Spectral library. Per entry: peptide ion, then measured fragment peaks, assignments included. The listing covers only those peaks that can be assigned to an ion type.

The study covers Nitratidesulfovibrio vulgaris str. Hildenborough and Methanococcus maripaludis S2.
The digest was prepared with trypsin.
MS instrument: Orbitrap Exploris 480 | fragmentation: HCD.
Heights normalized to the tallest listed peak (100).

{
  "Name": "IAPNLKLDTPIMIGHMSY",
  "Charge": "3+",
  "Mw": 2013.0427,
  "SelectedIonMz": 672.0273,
  "mz": [104.053, 110.072, 136.076, 157.134, 182.082, 185.129, 325.188, 326.130, 439.214, 453.284, 524.751, 537.208, 594.235, 681.396, 707.317, 838.360, 906.478, 915.468, 966.562, 1048.499, 1264.576, 1377.654],
  "intensity": [31.4, 34.9, 38.0, 79.8, 14.0, 63.4, 33.6, 14.1, 24.9, 18.8, 21.3, 19.8, 56.5, 19.3, 51.8, 100.0, 14.3, 35.5, 15.1, 31.4, 14.8, 16.4],
  "label": ["imm(M)", "imm(H)", "imm(Y)", "a2", "y1", "b2", "internal-PNL", "internal-GHM", "internal-MIGH", "internal-PNLK", "y9(2+)", "y4", "y5", "internal-PNLKLD", "y6", "y7", "y16-H2O(2+)", "y16(2+)", "b9", "y9", "y11", "y12"]
}
Probability correct: 0.99

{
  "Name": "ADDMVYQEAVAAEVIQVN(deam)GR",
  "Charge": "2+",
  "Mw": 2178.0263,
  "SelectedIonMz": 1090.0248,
  "mz": [136.076, 175.120, 232.141, 247.076, 292.131, 302.099, 346.142, 347.168, 362.103, 405.144, 421.171, 433.139, 446.239, 492.208, 504.214, 532.207, 574.296, 687.380, 695.275, 786.449, 823.327, 897.486, 915.494, 952.373, 986.528, 1006.396, 1023.407, 1057.568, 1122.491, 1156.637, 1227.672, 1356.720, 1467.766, 1484.782, 1647.843],
  "intensity": [10.9, 7.4, 70.3, 6.4, 9.0, 44.8, 9.9, 53.8, 7.4, 15.8, 8.2, 32.6, 22.1, 9.0, 16.1, 30.7, 36.2, 31.4, 10.0, 25.3, 7.9, 4.2, 28.6, 16.5, 57.6, 5.1, 16.7, 100.0, 8.2, 46.4, 51.0, 32.5, 7.4, 24.0, 31.8],
  "label": ["imm(Y)", "y1", "y2", "internal-DM", "internal-YQ", "b3", "internal-DMV", "y3", "internal-DDM", "a4", "internal-YQE", "b4", "y4", "internal-YQEA", "a5", "b5", "y5", "y6", "b6", "y7", "b7", "y8-H2O", "y8", "b8", "y9", "b9-NH3", "b9", "y10", "b10", "y11", "y12", "y13", "y14-NH3", "y14", "y15"]
}
Probability correct: 0.99

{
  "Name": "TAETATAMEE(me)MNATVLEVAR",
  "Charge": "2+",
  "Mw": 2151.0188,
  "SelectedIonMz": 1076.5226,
  "mz": [145.098, 173.093, 175.120, 201.088, 246.157, 274.141, 284.125, 302.136, 345.179, 345.228, 373.174, 385.174, 403.184, 456.210, 474.274, 557.259, 575.266, 587.355, 628.297, 646.308, 686.426, 759.338, 777.351, 787.472, 858.510, 888.378, 906.392, 972.552, 1031.434, 1103.592, 1246.651, 1357.678, 1358.664, 1375.698, 1506.737, 1577.773, 1678.831, 1749.854, 1750.844],
  "intensity": [16.7, 36.5, 27.1, 10.2, 22.9, 7.8, 18.5, 34.7, 8.5, 27.5, 9.4, 23.7, 21.6, 39.9, 22.8, 28.7, 13.2, 50.7, 44.4, 21.3, 21.5, 15.8, 10.1, 37.1, 32.9, 10.2, 9.3, 69.8, 7.5, 74.7, 90.3, 7.7, 9.9, 100.0, 94.5, 48.0, 39.3, 7.4, 8.9],
  "label": ["a2", "b2", "y1", "internal-AE", "y2", "a3", "b3-H2O", "b3", "internal-TATA", "y3", "internal-AETA", "b4-H2O", "b4", "b5-H2O", "y4", "b6-H2O", "b6", "y5", "b7-H2O", "b7", "y6", "b8-H2O", "b8", "y7", "y8", "b9-H2O", "b9", "y9", "b10-H2O", "y10", "y11", "y12-H2O", "y12-NH3", "y12", "y13", "y14", "y15", "y16", "y16 13C"]
}
Probability correct: 0.90

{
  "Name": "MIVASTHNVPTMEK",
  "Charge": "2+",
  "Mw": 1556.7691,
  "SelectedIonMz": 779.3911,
  "mz": [104.053, 110.071, 129.102, 130.086, 147.113, 171.113, 217.137, 245.132, 258.145, 276.156, 284.198, 344.201, 407.196, 415.240, 459.191, 478.239, 508.244, 528.764, 572.278, 587.288, 598.792, 605.297, 607.797, 648.324, 657.331, 704.367, 712.384, 713.873, 722.365, 740.379, 770.390, 818.410, 826.425, 854.421, 925.494, 935.480, 953.490, 955.469, 1038.502, 1056.513, 1143.548, 1151.587, 1196.578, 1214.586, 1282.638, 1313.653, 1411.674],
  "intensity": [12.1, 4.4, 15.6, 9.3, 21.1, 5.4, 96.9, 81.6, 15.8, 16.4, 3.7, 35.9, 14.3, 12.0, 9.3, 9.2, 7.2, 5.6, 17.1, 8.0, 4.9, 100.0, 37.2, 6.5, 65.7, 17.6, 4.2, 15.1, 5.9, 8.4, 16.1, 27.8, 3.7, 27.8, 7.5, 4.0, 55.7, 35.8, 4.8, 27.9, 47.7, 8.5, 4.6, 57.3, 6.6, 44.4, 10.1],
  "label": ["imm(M)", "imm(H)", "y1-H2O", "y1-NH3", "y1", "internal-VA", "a2", "b2", "y2-H2O", "y2", "internal-IVA", "b3", "y3", "b4", "internal-PTME", "y8(2+)", "y4", "y9(2+)", "y10(2+)", "y5-H2O", "y11-H2O(2+)", "y5", "y11(2+)", "y12-H2O(2+)", "y12(2+)", "y6", "a7", "y13(2+)", "b7-H2O", "b7", "p-H2O(2+)", "y7", "a8", "b8", "a9", "b9-H2O", "b9", "y8", "y9-H2O", "y9", "y10", "b11", "y11-H2O", "y11", "b12", "y12", "b13"]
}
Probability correct: 0.99